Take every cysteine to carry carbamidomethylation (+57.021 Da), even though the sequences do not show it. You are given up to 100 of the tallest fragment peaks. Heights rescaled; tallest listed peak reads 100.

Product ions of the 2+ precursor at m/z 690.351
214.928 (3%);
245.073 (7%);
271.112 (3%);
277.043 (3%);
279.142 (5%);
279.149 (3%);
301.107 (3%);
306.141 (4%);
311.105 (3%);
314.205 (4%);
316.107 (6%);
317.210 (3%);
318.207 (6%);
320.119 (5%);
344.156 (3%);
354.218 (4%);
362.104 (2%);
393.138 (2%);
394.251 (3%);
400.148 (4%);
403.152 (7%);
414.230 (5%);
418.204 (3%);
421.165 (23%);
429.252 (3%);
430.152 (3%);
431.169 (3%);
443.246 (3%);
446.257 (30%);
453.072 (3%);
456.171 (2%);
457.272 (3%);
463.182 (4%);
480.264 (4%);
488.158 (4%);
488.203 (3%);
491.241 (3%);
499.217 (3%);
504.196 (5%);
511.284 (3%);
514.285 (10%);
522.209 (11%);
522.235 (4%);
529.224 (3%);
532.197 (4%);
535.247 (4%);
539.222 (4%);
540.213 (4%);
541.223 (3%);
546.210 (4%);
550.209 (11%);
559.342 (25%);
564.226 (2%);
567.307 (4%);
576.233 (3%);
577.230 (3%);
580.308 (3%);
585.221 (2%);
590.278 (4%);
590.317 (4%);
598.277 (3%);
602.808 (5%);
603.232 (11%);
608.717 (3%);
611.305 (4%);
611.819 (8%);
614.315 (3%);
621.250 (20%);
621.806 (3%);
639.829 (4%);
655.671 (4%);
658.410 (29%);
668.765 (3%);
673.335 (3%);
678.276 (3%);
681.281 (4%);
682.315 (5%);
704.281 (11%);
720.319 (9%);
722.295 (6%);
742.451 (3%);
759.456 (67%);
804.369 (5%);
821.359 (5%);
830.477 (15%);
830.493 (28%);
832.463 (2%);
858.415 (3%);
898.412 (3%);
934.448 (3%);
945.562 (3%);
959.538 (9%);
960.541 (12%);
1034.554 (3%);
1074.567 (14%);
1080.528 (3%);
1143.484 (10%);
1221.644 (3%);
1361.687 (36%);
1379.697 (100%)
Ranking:
- TGFDEATVIEVAK (prob. 99%)
PTMs: none; Formula: C61H98N14O22; Theoretical neutral mass: 1378.6980 Da; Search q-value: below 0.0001; Precursor neutral mass: 1378.687 Da; Residues whose order the peaks leave open: E10-K13
Ion assignments: 306.141 [b3], 314.205 [TVI internal], 403.152 [b4-H2O], 421.165 [b4], 443.246 [TVIE internal], 446.257 [y4], 463.182 [FDEA internal], 480.264 [y9^2], 532.197 [b5-H2O], 550.209 [b5], 559.342 [y5], 602.808 [y11-NH3^2], 603.232 [b6-H2O], 621.250 [b6], 639.829 [y12^2], 658.410 [y6], 704.281 [b7-H2O], 722.295 [b7], 759.456 [y7], 821.359 [b8], 830.493 [y8], 934.448 [b9], 959.538 [y9], 1074.567 [y10], 1221.644 [y11], 1379.697 [parent]

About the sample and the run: The digesting enzyme was trypsin.